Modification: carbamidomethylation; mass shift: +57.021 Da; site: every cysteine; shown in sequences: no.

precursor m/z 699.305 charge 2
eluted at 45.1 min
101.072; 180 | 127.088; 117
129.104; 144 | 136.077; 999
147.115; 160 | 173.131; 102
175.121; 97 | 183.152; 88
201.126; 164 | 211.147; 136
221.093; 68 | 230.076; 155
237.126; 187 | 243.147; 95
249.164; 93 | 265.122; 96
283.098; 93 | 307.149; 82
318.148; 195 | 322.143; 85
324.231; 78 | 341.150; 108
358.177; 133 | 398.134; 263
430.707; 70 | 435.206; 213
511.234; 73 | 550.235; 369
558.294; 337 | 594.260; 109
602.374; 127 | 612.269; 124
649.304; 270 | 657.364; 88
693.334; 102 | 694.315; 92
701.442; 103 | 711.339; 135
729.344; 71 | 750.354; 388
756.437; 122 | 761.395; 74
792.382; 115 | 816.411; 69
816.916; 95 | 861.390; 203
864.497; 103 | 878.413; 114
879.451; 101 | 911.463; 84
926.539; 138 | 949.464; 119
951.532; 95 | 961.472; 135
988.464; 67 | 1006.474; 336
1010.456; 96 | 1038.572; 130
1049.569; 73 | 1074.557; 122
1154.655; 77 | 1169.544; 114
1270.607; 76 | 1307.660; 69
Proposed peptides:
1. GGDGTSMWADLCK: probable
Theoretical neutral mass: 1396.5751 Da
Bond coverage: 4 of 12
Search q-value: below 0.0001
Labelled peaks: y1 (147.115) | y2 (307.149) | y6 (792.382) | y8 (1010.456) | y1-18 (129.104)

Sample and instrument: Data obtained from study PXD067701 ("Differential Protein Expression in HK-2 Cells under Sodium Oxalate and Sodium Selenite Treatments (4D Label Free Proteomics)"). Organism(s): Homo sapiens. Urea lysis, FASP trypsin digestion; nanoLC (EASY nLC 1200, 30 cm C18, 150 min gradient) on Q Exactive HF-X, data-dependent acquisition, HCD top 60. Recorded for this sample: strain: HK-2; material: cells. Peptides were produced with trypsin as the protease. The peptide ions were fragmented by HCD.